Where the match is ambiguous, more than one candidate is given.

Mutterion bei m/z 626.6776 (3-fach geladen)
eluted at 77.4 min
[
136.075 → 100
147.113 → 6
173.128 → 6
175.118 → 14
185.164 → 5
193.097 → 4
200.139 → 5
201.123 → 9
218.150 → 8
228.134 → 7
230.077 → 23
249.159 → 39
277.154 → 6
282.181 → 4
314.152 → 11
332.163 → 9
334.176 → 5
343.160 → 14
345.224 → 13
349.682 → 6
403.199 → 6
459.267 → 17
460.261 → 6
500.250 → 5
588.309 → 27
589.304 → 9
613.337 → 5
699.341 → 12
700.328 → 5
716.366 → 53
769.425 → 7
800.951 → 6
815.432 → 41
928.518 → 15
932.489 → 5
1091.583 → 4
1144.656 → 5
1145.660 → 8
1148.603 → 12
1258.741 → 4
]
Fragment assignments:
ion	m/z
y(1)	175.118
y(3)	345.224
y(4)	459.267
y(5)	588.309
y(6)	716.366
y(7)	815.432
y(8)	928.518
y(9)	1091.583
y(10)	1148.603
b(2)	201.123
y(6)-NH3	699.341
y(6)-H2O++	349.682
b(6)-H2O	613.337
b(8)-H2O	769.425
b(9)-H2O	932.489
a(2)	173.128
int. VQ-CO	200.139
int. VQ	228.134
int. YL-CO	249.159
int. YL	277.154
int. M[Oxidation]LA	332.163
int. GYL	334.176
imm. Y	136.075
Likeliest peptide: ISM[Oxidation]LAVVGYLVQENGIR
Confidence: 99%
Modified residues: oxidation on M3
Molecular formula: C83H140N22O25S
Calculated mass: 1877.0081 Da
Mass error: +1.5 ppm
Intensity explained: 77%
Stretches of unproven order: I1-S2, M3-V7, G15-I16

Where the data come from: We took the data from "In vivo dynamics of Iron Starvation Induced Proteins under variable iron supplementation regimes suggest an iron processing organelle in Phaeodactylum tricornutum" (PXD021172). The sample under study is from Phaeodactylum tricornutum. Recorded for this sample: material: cells. enzyme=trypsin. Spectra from Q Exactive Plus.